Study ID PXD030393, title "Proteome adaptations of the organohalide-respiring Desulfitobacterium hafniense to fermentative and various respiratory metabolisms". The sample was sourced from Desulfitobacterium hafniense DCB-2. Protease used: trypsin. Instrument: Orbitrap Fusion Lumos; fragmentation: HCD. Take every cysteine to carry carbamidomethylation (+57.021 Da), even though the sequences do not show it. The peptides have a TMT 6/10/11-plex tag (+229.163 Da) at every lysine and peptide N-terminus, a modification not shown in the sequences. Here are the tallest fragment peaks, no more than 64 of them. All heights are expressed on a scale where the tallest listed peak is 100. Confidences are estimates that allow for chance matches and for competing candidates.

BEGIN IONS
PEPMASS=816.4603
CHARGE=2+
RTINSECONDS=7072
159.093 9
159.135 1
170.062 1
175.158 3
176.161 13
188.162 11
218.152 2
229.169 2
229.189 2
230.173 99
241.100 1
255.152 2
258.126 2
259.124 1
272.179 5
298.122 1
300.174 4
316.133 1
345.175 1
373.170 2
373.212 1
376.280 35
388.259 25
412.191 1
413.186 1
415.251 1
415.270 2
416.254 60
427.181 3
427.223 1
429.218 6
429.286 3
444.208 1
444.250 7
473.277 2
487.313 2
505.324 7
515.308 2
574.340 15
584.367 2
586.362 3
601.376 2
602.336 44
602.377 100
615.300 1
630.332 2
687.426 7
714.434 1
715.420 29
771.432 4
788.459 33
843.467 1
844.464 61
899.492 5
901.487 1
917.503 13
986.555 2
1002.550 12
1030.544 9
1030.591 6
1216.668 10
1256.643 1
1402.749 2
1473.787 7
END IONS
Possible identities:
#1 WWLEWPEK	0.99
Modifications: only the fixed ones; Formula: C76[13C]8H116N14[15N]2O17; Intensity explained: 87%; Source protein: 3-chloro-4-hydroxyphenylacetate reductive dehalogenase (cprA, P81594); Position in protein: 434-441; Stretches of unproven order: none
Ions assigned:
- 159.093: imm(W)
- 230.173: tag ion
- 272.179: int. WL-CO
- 298.122: int. EW-H2O
- 300.174: int. WL
- 316.133: int. EW
- 376.280: y1
- 388.259: a1
- 413.186: int. EWP
- 416.254: b1
- 429.218: int. WLE
- 487.313: y2-H2O
- 505.324: y2
- 574.340: a2
- 584.367: y3-H2O
- 602.336: b2
- 602.377: y3
- 615.300: int. WLEW
- 687.426: a3
- 715.420: b3
- 771.432: y4-NH3
- 788.459: y4
- 844.464: b4
- 899.492: y5-H2O
- 917.503: y5
- 1002.550: a5
- 1030.544: b5
- 1030.591: y6
- 1216.668: y7
- 1256.643: b7